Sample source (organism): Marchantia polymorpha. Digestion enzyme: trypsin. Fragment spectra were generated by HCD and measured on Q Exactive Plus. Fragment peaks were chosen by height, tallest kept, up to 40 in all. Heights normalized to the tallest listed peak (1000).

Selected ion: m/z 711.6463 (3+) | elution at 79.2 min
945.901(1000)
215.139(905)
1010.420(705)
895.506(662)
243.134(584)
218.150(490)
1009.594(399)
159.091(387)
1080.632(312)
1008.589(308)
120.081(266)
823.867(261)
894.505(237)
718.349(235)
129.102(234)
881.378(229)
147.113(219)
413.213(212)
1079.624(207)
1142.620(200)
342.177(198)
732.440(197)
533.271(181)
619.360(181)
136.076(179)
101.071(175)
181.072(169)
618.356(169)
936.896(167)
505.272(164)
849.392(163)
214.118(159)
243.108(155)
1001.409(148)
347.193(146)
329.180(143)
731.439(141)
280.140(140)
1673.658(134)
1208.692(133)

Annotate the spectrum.
- y1, 147.11
- y2, 218.15
- y3, 347.19
- y4, 533.27
- y6, 718.35
- y7, 849.39
- y13²⁺, 823.87
- y14²⁺, 881.38
- y15²⁺, 945.90
- y16²⁺, 1010.42
- b2, 243.13
- y1-H2O, 129.10
- y3-H2O, 329.18
- y15-H2O²⁺, 936.90
- y16-H2O²⁺, 1001.41
- a2, 215.14
- immonium F, 120.08
- immonium Y, 136.08
- immonium W, 159.09

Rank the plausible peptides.
IEEDTDRDYFMNAWEAK
Estimated confidence: very high, 99%
Probably mixed in: VNQAIYLLTTGAR/2 at m/z 710.40, with b2 214.12, b3 342.18, b4 413.21, y5 505.27, y6 618.36, y7 731.44, y8 894.51